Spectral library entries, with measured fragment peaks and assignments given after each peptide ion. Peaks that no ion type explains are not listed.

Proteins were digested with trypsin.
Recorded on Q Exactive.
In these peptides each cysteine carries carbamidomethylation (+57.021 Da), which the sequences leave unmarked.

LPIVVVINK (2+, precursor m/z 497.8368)
129.1022: 22 "y1-H2O"
130.0864: 5 "y1-NH3"
147.1127: 12 "y1"
183.1492: 100 "a2"
185.1644: 7 "internal-IV-CO"
199.1439: 17 "internal-VV"
211.1440: 70 "b2"
213.1593: 10 "internal-IV"
243.1443: 4 "y2-H2O"
244.1285: 7 "y2-NH3"
261.1557: 32 "y2"
298.2119: 17 "internal-VVV"
310.2118: 22 "internal-PIV"
312.2274: 13 "internal-IVV"
324.2299: 6 "b3"
327.2039: 4 "internal-VIN"
357.2145: 4 "y3-NH3"
374.2392: 29 "y3"
395.3045: 2 "a4"
409.2801: 18 "internal-PIVV"
411.2958: 11 "internal-IVVV"
423.2946: 5 "b4"
441.2947: 32 "y8^2"
473.3074: 21 "y4"
508.3517: 15 "internal-PIVVV"
522.3654: 5 "b5"
572.3760: 35 "y5"
621.4369: 8 "b6"
671.4446: 79 "y6"
784.5286: 35 "y7"
881.5825: 10 "y8"
Probability correct: 99%

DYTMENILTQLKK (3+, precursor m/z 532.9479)
101.0715: 4 "imm Q"
102.0554: 7 "imm E"
104.0531: 6 "imm M"
129.1025: 29 "y1-H2O"
130.0866: 6 "y1-NH3"
136.0758: 45 "imm Y"
147.1131: 20 "y1"
205.1007: 24 "internal-TM-CO"
230.1136: 6 "internal-TQ"
233.0940: 15 "internal-TM"
251.1025: 100 "a2"
279.0986: 6 "b2"
325.1872: 4 "internal-LTQ-H2O"
343.1974: 6 "internal-LTQ"
375.1352: 4 "internal-MEN"
388.2916: 5 "y3"
617.4014: 25 "y5"
730.4813: 29 "y6"
736.2585: 4 "b6-H2O"
957.6000: 13 "y8"
1069.6233: 4 "y9-NH3"
1086.6498: 15 "y9"
Probability correct: 99%

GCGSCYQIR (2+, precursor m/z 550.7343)
101.0714: 20 "imm Q"
133.0432: 8 "imm C(cam)"
136.0757: 4 "imm Y"
158.0922: 9 "y1-NH3"
175.1190: 38 "y1"
190.0645: 15 "a2"
218.0590: 23 "b2"
275.0798: 3 "b3"
288.2024: 7 "y2"
305.0915: 4 "internal-CGS"
416.2606: 13 "y3"
579.3247: 23 "y4"
739.3569: 24 "y5"
826.3861: 22 "y6"
865.4020: 6 "y7-H2O"
866.3793: 7 "y7-NH3"
883.4086: 100 "y7"
Probability correct: 99%

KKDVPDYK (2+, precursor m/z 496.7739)
129.1022: 100 "y1-H2O"
130.0865: 21 "y1-NH3"
136.0757: 23 "imm Y"
147.1129: 33 "y1"
257.1955: 6 "b2"
310.1764: 67 "y2"
376.1513: 8 "internal-PDY"
471.2928: 8 "b4"
504.2437: 7 "y4-H2O"
522.2563: 42 "y4"
621.3217: 6 "y5"
683.3721: 30 "b6"
736.3467: 26 "y6"
Probability correct: 99%

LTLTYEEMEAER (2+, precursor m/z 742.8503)
136.0749: 19 "imm Y"
175.1192: 69 "y1"
187.1445: 74 "a2"
197.1289: 55 "b2-H2O"
215.1395: 88 "b2"
375.1996: 16 "y3"
504.2408: 19 "y4"
764.3268: 29 "y6"
893.3743: 84 "y7"
1056.4324: 89 "y8"
1157.4821: 100 "y9"
1270.5554: 26 "y10"
Probability correct: 99%

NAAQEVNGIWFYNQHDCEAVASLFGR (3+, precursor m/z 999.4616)
120.0812: 12 "imm F"
158.0923: 35 "a2"
159.0919: 11 "imm W"
186.0873: 84 "b2"
240.0988: 12 "b3-NH3"
257.1249: 54 "b3"
258.1073: 15 "internal-QE"
285.1563: 10 "internal-NGI"
329.1445: 14 "internal-AQE"
514.2239: 13 "b5"
579.3208: 30 "y5"
613.3002: 11 "b6"
650.3605: 35 "y6"
749.4305: 14 "y7"
802.3746: 16 "y14^2"
820.4597: 32 "y8"
883.8987: 18 "y15^2"
884.4004: 29 "y15^2+i"
957.4298: 35 "y16^2"
1050.4648: 63 "y17^2"
1050.9739: 100 "y17^2+i"
1109.5364: 32 "y10"
1135.5250: 15 "y19^2"
1184.0267: 12 "y20-NH3^2"
1192.5488: 30 "y20^2"
1193.0439: 57 "y20^2+i"
1224.5577: 38 "y11"
1242.0852: 14 "y21^2"
1242.5811: 36 "y21^2+i"
1361.6172: 52 "y12"
1362.0950: 13 "y23-NH3^2"
1766.8104: 18 "y15"
Probability correct: 99%